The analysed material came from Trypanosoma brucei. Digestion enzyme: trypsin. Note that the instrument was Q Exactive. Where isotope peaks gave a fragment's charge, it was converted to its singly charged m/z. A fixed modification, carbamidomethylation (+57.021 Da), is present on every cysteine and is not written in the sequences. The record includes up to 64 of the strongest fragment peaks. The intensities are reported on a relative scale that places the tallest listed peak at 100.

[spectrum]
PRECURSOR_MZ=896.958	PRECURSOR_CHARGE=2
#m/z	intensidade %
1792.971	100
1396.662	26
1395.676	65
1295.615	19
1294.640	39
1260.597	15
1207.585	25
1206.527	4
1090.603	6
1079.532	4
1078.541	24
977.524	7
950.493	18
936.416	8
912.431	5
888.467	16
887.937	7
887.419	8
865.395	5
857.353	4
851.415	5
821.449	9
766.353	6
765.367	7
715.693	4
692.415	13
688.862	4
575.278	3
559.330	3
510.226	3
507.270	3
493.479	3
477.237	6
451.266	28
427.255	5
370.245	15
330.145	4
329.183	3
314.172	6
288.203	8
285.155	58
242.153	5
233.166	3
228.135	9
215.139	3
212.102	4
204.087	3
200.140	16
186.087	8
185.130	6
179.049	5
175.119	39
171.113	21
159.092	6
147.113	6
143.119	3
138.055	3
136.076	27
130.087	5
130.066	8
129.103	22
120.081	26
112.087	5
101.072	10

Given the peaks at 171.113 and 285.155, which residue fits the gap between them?
A difference of 114.042 is observed; it matches asparagine (N), residue mass 114.043.

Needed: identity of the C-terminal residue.
Arginine, symbol R.

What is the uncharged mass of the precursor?
1791.901 Da, where the mass equals 2 times (m/z − 1.00728).

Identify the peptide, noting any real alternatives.
VANITSEQEEQLYLR [99%]

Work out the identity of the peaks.
101.07: imm Q
112.09: imm R-NH3
136.08: imm Y
143.12: a2
171.11: b2
175.12: y1
186.09: AN internal
200.14: NI-CO internal
215.14: IT internal
228.14: NI internal
285.16: b3
288.20: y2
329.18: NIT internal
451.27: y3
692.42: y5
821.45: y6
950.49: y7
1078.54: y8
1207.59: y9
1294.64: y10
1395.68: y11

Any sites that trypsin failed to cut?
None present.

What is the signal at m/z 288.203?
The peak at m/z 288.203 is y2: the last 2 residues (LR), charge 1+.

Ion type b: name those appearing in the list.
b2 and b3.